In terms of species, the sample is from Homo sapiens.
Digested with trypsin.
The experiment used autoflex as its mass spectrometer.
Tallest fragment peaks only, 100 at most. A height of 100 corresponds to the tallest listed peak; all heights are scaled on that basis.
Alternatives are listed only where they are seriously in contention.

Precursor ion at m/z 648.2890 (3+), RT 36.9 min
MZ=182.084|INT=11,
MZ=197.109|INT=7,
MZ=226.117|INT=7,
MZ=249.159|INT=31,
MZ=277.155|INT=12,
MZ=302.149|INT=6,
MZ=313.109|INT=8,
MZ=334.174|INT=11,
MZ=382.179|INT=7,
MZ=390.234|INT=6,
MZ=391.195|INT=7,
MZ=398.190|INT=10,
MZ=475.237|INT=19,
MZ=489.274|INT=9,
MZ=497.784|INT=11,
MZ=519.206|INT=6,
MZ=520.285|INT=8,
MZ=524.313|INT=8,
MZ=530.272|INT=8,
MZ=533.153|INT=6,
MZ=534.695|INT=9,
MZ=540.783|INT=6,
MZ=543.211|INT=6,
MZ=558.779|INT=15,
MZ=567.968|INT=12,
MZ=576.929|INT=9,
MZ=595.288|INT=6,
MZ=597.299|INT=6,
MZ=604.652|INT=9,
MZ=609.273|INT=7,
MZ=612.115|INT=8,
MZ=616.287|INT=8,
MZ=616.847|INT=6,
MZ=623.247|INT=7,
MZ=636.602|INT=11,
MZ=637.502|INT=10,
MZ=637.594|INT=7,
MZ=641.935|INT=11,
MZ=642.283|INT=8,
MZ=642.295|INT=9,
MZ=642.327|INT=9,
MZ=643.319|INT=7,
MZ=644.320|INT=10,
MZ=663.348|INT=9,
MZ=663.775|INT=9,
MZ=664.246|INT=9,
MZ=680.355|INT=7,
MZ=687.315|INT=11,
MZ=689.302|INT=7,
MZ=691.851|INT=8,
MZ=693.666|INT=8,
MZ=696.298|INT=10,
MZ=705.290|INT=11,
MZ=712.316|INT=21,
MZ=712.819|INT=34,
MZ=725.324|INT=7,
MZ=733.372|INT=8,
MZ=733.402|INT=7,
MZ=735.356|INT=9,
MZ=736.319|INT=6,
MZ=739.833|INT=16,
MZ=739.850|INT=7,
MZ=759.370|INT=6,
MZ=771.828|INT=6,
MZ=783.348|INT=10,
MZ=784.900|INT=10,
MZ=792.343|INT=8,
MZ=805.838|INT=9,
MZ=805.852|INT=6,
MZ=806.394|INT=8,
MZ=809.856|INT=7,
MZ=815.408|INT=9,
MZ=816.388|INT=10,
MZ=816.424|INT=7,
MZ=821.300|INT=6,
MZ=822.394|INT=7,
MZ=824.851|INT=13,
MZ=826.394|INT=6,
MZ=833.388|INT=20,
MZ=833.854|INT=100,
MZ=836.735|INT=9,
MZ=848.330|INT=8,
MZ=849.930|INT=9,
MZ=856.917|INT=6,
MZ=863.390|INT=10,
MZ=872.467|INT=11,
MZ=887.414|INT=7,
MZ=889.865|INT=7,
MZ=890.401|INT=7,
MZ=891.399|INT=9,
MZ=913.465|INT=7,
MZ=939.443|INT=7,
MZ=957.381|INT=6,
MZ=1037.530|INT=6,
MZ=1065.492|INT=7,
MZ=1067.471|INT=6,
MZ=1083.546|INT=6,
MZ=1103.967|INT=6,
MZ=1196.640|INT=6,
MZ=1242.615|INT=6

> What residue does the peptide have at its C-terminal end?
R = arginine.

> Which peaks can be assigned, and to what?
249.159,a2
277.155,b2
302.149,int(LGM)
334.174,b3
475.237,y3
530.272,y8²⁺
558.779,y9²⁺
616.287,y10²⁺
642.283,precursor-H2O³⁺
687.315,y5
696.298,y11²⁺
739.833,y12²⁺
815.408,y6
824.851,y14-H2O²⁺
833.854,y14²⁺
890.401,y15²⁺

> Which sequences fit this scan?
1. YLGMSC(+57.02)DGPFKPDHYR: near certain

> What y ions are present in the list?
y3, y5, y6, y8, y9, y10, y11, y12, y14 and y15.

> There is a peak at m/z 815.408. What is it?
The ion y6 accounts for m/z 815.408: the last 6 residues (KPDHYR), charge 1+.